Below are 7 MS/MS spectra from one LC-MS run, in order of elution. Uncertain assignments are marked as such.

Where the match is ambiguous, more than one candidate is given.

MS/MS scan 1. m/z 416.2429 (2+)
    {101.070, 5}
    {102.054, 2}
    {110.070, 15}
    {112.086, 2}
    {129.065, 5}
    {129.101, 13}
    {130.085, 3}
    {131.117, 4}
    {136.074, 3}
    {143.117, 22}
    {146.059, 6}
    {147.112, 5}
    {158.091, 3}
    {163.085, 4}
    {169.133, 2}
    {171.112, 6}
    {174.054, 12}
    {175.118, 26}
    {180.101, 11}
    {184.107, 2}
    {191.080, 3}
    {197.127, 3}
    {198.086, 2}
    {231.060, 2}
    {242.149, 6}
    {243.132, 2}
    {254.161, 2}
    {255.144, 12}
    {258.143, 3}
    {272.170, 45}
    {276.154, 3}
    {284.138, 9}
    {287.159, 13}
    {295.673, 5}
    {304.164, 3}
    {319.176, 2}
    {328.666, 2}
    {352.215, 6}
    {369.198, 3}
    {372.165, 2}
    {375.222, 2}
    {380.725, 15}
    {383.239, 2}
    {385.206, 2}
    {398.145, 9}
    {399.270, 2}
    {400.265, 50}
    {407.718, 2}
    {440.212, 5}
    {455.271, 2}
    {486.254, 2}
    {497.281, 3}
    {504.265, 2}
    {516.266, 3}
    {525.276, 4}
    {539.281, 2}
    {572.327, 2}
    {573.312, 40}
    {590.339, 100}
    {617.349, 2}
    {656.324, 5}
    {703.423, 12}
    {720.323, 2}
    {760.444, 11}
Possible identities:
1. AGIW[+3.9949]KPR	90%
Peak identities: a2+ at 101.070; immonium R-NH3 at 112.086; b2+ at 129.065; internal-GI-CO at 143.117; y1-NH3+ at 158.091; internal-GI at 171.112; y1+ at 175.118; b3+ at 242.149; y2-H2O+ at 254.161; y2-NH3+ at 255.144; y2+ at 272.170; y4-NH3++ at 287.159; y4++ at 295.673; internal-IW[+3.9949] at 304.164; internal-W[+3.9949]K at 319.176; y5++ at 352.215; y6++ at 380.725; y3-NH3+ at 383.239; y3+ at 400.265; y4-H2O+ at 572.327; y4-NH3+ at 573.312; y4+ at 590.339; y5+ at 703.423; y6+ at 760.444

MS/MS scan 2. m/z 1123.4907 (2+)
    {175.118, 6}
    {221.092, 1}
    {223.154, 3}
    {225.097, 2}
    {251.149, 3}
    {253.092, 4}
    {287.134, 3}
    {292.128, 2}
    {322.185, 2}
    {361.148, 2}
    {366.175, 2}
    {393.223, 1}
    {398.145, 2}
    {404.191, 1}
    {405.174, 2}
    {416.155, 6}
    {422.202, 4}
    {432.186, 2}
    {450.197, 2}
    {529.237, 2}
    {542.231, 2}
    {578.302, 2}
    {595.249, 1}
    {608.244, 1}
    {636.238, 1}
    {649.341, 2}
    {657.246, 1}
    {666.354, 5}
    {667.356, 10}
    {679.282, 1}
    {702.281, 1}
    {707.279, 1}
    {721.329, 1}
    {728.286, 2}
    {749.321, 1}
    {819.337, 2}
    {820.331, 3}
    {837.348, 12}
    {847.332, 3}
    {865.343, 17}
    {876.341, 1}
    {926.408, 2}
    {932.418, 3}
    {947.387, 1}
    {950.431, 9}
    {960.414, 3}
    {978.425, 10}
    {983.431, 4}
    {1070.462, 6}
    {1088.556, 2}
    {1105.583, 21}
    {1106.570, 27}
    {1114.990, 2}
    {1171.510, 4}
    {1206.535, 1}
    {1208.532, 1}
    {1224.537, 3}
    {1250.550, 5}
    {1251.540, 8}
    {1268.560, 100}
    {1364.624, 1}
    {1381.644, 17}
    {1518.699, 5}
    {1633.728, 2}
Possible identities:
1. ASAGYYDHLPTSGNM[+31.9898]AGQAFR	90%
Peak identities: y1+ at 175.118; internal-GY at 221.092; internal-HL-CO at 223.154; internal-DH-CO at 225.097; internal-HL at 251.149; internal-DH at 253.092; b4+ at 287.134; internal-AGY at 292.128; y2+ at 322.185; internal-DHL at 366.175; y3+ at 393.223; internal-GQAF at 404.191; internal-YDH at 416.155; a5+ at 422.202; b5-H2O+ at 432.186; b5+ at 450.197; b10-H2O++ at 529.237; y5+ at 578.302; b6-H2O+ at 595.249; y6+ at 649.341; b7+ at 728.286; a8+ at 837.348; b8-H2O+ at 847.332; b8+ at 865.343; y8+ at 926.408; a9+ at 950.431; b9-H2O+ at 960.414; b9+ at 978.425; y9+ at 983.431; y10+ at 1070.462; prec-NH3++ at 1114.990; y11+ at 1171.510; y12-H2O+ at 1250.550; y12-NH3+ at 1251.540; y12+ at 1268.560; y13-NH3+ at 1364.624; y13+ at 1381.644; y14+ at 1518.699; y15+ at 1633.728

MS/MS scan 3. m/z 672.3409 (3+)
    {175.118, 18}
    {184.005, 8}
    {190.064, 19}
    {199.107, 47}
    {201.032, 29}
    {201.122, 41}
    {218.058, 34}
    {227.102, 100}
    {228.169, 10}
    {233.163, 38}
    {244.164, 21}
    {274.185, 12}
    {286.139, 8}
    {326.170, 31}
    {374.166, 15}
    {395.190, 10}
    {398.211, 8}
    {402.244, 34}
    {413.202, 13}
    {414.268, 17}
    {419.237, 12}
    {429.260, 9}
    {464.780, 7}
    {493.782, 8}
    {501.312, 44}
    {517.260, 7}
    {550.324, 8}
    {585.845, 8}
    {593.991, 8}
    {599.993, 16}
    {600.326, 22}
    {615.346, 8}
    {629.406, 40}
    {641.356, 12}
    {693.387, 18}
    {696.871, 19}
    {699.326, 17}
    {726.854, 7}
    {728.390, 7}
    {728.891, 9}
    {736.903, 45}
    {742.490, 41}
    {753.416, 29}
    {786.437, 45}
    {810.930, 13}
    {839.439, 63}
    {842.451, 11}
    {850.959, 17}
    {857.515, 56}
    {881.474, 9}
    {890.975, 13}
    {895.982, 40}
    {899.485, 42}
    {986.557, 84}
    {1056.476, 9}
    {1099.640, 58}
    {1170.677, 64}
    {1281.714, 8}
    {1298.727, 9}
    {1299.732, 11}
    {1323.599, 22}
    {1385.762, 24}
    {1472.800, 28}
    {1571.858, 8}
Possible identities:
1. GC[+57.0215]PEVSSQALEDLKVQAR[+28.0313]	55%
Peak identities: a2+ at 190.064; internal-PE-CO at 199.107; b2+ at 218.058; internal-PE at 227.102; internal-KV at 228.169; y2+ at 274.185; internal-PEV at 326.170; internal-SSQA at 374.166; y3+ at 402.244; internal-PEVS at 413.202; y7++ at 429.260; y8++ at 493.782; y4+ at 501.312; y9++ at 550.324; y10++ at 585.845; y16+++ at 599.993; y16+++ isotope at 600.326; y5+ at 629.406; y11-NH3++ at 641.356; y12++ at 693.387; y13-NH3++ at 728.390; y13-NH3++ isotope at 728.891; y13++ at 736.903; y6+ at 742.490; y14++ at 786.437; y15-NH3++ at 842.451; y15++ at 850.959; y7+ at 857.515; y16-NH3++ at 890.975; y16++ at 899.485; y8+ at 986.557; y9+ at 1099.640; y10+ at 1170.677; y11-NH3+ at 1281.714; y11+ at 1298.727; y11+ isotope at 1299.732; y12+ at 1385.762; y13+ at 1472.800; y14+ at 1571.858

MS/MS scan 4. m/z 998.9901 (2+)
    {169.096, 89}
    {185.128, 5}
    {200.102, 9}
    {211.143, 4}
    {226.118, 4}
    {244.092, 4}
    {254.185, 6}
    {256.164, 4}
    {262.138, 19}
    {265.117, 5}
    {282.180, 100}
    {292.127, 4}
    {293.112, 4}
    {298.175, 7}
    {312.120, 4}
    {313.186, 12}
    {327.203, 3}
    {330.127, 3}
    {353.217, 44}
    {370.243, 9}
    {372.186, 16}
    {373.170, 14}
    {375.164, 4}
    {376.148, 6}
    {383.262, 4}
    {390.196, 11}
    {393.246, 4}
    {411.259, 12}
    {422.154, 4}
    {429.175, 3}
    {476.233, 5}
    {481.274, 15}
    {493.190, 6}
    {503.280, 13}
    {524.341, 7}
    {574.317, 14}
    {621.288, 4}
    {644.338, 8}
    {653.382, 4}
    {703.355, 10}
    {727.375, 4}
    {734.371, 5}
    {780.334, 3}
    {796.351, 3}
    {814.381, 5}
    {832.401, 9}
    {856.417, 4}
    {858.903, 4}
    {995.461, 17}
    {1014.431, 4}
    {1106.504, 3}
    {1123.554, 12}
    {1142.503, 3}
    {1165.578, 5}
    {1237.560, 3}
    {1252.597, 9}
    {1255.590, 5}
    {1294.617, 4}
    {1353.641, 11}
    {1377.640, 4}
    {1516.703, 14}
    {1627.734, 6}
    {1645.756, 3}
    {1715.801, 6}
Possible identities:
1. [+26.0157]-AALAQYTEKYEEALQDK	90%
Peak identities: b2+ at 169.096; internal-AL at 185.128; internal-AQ at 200.102; internal-QD at 244.092; a3+ at 254.185; internal-ALA at 256.164; y2+ at 262.138; internal-YT at 265.117; b3+ at 282.180; internal-QY at 292.127; internal-YE at 293.112; internal-EEA-H2O at 312.120; internal-LAQ at 313.186; internal-EEA at 330.127; b4+ at 353.217; y3-H2O+ at 372.186; y3-NH3+ at 373.170; y3+ at 390.196; internal-YEE at 422.154; b5+ at 481.274; internal-YEEA at 493.190; y4+ at 503.280; y5+ at 574.317; b6+ at 644.338; y6+ at 703.355; b7-H2O+ at 727.375; y7-H2O+ at 814.381; y7+ at 832.401; b8-H2O+ at 856.417; y8+ at 995.461; y9+ at 1123.554; b10+ at 1165.578; y10+ at 1252.597; b11+ at 1294.617; y11+ at 1353.641; y12+ at 1516.703; y13-NH3+ at 1627.734; y14+ at 1715.801

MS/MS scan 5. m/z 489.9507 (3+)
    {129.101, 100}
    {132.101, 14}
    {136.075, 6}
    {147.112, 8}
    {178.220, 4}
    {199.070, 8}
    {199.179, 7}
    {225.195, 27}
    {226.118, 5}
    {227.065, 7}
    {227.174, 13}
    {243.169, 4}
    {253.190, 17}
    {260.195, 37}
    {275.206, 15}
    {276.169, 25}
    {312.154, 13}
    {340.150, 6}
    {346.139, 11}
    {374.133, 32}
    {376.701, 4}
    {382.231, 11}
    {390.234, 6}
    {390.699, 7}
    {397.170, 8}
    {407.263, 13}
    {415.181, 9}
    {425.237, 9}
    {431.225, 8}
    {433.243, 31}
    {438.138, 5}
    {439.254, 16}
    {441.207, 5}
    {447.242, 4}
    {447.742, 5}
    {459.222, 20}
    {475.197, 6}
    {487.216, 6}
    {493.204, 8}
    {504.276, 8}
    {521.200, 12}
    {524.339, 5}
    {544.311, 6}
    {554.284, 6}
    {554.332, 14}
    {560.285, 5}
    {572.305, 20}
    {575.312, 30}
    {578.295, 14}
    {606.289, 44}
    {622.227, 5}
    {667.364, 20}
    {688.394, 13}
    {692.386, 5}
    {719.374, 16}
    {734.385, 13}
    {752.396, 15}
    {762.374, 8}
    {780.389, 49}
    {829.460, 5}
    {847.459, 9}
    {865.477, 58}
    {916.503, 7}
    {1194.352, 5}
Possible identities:
1. [+26.0157]-LLEGIDLLANDKK	90%
Peak identities: y1-H2O+ at 129.101; y1+ at 147.112; a2+ at 225.195; b2+ at 253.190; y2+ at 275.206; b3+ at 382.231; y3+ at 390.234; b4+ at 439.254; y4+ at 504.276; y5+ at 575.312; b6+ at 667.364; y6+ at 688.394; y8+ at 916.503

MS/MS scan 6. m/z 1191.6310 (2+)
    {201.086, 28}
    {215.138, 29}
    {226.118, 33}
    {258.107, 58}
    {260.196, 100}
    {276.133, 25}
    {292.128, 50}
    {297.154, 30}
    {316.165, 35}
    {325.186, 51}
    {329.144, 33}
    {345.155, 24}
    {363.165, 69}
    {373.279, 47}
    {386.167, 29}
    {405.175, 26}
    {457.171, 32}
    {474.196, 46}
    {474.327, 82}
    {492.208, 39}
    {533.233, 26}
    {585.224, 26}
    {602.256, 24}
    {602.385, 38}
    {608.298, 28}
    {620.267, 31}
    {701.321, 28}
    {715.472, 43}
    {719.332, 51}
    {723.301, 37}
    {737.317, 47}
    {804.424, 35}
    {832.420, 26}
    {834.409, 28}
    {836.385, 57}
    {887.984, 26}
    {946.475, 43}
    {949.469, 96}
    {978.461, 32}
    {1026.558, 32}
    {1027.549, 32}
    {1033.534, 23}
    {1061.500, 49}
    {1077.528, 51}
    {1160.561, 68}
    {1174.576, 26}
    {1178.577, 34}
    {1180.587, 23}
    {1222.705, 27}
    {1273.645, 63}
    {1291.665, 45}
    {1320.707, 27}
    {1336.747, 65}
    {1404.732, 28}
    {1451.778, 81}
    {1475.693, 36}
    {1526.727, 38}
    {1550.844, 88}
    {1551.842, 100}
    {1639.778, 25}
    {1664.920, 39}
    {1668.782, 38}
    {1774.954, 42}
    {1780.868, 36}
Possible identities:
1. VSFGAEQIVDNAH[+57.0215]EIIQTLIK	70%
Peak identities: internal-GAE at 258.107; y2+ at 260.196; internal-FGA at 276.133; internal-SFG at 292.128; b3-H2O+ at 316.165; internal-AEQ at 329.144; internal-SFGA at 363.165; y3+ at 373.279; internal-GAEQ at 386.167; internal-FGAE at 405.175; y4+ at 474.327; y5+ at 602.385; b7-H2O+ at 701.321; y6+ at 715.472; b7+ at 719.332; a8+ at 804.424; b8+ at 832.420; b15++ at 834.409; y15-NH3++ at 887.984; b17-NH3++ at 946.475; b11+ at 1160.561; y10+ at 1222.705; y11+ at 1336.747; y12+ at 1451.778; y13+ at 1550.844; y13+ isotope at 1551.842; y15-NH3+ at 1774.954; b16+ at 1780.868

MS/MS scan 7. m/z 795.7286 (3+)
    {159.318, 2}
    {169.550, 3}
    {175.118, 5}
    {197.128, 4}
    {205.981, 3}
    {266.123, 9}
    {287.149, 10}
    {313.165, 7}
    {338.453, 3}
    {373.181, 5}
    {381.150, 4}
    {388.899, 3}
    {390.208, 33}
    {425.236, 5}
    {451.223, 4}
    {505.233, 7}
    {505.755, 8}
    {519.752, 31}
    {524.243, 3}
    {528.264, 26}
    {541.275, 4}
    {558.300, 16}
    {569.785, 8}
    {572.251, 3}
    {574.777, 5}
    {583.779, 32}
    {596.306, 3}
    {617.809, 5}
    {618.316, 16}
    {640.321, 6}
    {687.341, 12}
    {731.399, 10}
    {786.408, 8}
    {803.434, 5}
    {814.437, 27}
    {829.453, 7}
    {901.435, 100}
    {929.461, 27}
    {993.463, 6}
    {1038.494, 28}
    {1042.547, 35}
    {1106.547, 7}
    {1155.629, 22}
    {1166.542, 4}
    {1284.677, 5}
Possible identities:
1. [+26.0157]-FRLDEVDHQILDM[+15.9949]LIDNTR	90%
Peak identities: y1+ at 175.118; internal-HQ at 266.123; b2-NH3+ at 313.165; y3-NH3+ at 373.181; internal-DHQ at 381.150; y3+ at 390.208; b7++ at 451.223; y4+ at 505.233; b8++ at 519.752; b4-NH3+ at 541.275; b4+ at 558.300; b9-H2O++ at 574.777; b9++ at 583.779; y5+ at 618.316; b10++ at 640.321; b5+ at 687.341; y6+ at 731.399; b6+ at 786.408; y7-CH4SO+ at 814.437; b7+ at 901.435; y8-CH4SO+ at 929.461; y8+ at 993.463; b8+ at 1038.494; y9-CH4SO+ at 1042.547; y9+ at 1106.547; y10-CH4SO+ at 1155.629; b9+ at 1166.542

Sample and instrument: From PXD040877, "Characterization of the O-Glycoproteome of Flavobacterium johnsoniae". This sample is of Flavobacterium johnsoniae UW101 origin. Conditions of this sample: strain: UW101; material: soluble fraction; extract: SDS-PAGE gel bands, trypsin digest. Digest: trypsin. The instrument in this experiment was Orbitrap Fusion Lumos.